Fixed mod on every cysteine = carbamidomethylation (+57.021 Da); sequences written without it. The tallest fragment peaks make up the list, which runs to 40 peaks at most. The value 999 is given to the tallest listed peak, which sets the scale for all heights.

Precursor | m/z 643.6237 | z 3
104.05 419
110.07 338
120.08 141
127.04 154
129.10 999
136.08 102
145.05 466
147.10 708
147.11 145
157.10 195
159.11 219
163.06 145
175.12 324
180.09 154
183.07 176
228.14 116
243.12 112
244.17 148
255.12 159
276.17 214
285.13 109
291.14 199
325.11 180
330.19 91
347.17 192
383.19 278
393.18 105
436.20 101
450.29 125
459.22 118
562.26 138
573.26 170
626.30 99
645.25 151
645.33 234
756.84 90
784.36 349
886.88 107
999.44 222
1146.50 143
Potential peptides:
1. GVMETQHFSQPNHCTR: 99%
Elemental formula: C79H121N27O26S2 | Precursor mass error: +3.9 ppm | Protein: Fibrocystin-L (CHLRE_07g340450v5, A0A2K3DKH4) | Protein positions: 374-389 | Protein's organism: Chlamydomonas reinhardtii | Order not fixed by the main ion series: G1-V2, M3-E4, T5-H7, S9-Q10, P11-N12
Fragment ions: 104.05 immonium M, 110.07 immonium H, 120.08 immonium F, 129.10 a2, 157.10 b2, 175.12 y1, 276.17 y2, 285.13 int HF, 436.20 y3, 573.26 y4, 756.84 y12 2+, 784.36 y6, 886.88 y14 2+, 999.44 y8, 1146.50 y9

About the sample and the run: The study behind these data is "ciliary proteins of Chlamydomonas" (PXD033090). Sample species: Chlamydomonas reinhardtii. Sample conditions: strain: 21gr (CC-1690, mt+); genotype: wild type; material: cilia. The proteins were cleaved with trypsin. Setup: Q Exactive HF, HCD.